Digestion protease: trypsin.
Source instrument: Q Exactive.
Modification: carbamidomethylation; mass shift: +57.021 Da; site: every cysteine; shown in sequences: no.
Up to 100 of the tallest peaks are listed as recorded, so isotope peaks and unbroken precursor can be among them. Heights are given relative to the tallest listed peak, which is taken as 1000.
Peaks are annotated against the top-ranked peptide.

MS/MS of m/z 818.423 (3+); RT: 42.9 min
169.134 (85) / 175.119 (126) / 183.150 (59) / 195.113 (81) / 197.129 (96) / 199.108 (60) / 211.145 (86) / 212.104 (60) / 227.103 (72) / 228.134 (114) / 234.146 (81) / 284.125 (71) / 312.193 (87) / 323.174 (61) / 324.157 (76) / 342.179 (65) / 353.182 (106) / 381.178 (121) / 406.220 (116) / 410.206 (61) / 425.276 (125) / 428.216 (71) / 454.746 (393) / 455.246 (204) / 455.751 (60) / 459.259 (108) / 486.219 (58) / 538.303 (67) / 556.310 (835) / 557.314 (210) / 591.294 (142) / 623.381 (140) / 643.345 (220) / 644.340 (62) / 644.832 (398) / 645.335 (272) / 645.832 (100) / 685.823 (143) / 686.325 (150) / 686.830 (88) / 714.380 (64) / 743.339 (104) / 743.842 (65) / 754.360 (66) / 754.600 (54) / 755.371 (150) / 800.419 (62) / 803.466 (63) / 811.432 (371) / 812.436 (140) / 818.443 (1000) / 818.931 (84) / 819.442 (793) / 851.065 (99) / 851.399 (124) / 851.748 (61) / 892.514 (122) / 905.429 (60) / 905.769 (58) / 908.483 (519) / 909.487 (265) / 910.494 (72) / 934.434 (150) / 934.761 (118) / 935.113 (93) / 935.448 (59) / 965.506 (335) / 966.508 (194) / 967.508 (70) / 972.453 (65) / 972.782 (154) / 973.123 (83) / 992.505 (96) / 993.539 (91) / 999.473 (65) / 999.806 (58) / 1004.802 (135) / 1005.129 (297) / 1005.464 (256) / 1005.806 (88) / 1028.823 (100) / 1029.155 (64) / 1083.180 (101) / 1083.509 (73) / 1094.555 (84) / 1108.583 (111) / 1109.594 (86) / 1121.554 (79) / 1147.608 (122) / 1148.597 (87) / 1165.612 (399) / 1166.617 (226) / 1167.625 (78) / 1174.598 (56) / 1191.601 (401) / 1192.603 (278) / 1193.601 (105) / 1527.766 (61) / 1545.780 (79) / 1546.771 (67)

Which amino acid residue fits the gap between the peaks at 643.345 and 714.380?
They sit 71.035 apart, and that matches alanine (A) (residue mass 71.037).

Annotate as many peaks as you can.
234.15 y2+, 459.26 y4+, 556.31 y5+, 643.35 y6+, 714.38 y7+, 811.43 y8+, 406.22 y8++, 908.48 y9+, 454.75 y9++, 965.51 y10+, 1094.56 y11+, 1191.60 y12+, 644.83 y13++, 211.15 b2+, 425.28 b4+, 623.38 b6+, 892.51 b9+, 1108.58 b11+, 1165.61 b12+, 1545.78 b16+, 538.30 y5-H2O+, 803.47 b8-H2O+, 1147.61 b12-H2O+, 1527.77 b16-H2O+, 183.15 a2+, 195.11 internal PP, 199.11 internal TP, 227.10 internal PE, 284.13 internal PEG, 312.19 internal PLT, 323.17 internal PPQ, 324.16 internal PPE, 353.18 internal PPAS, 381.18 internal GPPE, 410.21 internal SPPQ, 486.22 internal PTATD, 455.25 y9++ isotope, 455.75 y9++ 2nd isotope, 557.31 y5+ isotope, 645.34 y13++ isotope, 645.83 y13++ 2nd isotope, 812.44 y8+ isotope, 909.49 y9+ isotope, 910.49 y9+ 2nd isotope, 966.51 y10+ isotope, 967.51 y10+ 2nd isotope, 1109.59 b11+ isotope, 1166.62 b12+ isotope, 1167.63 b12+ 2nd isotope, 1192.60 y12+ isotope, 1193.60 y12+ 2nd isotope, 1546.77 b16+ isotope

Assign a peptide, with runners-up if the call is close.
LPLTPTPTATDGPPEGPPASPPQSK
Match probability: 0.99

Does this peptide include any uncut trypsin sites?
It has none.

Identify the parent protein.
histidine kinase (FRAAL1960, Q0RPC3), residues 466 to 490.

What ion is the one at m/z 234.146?
That peak, m/z 234.146, is y2+: the last 2 residues (SK), charge 1+.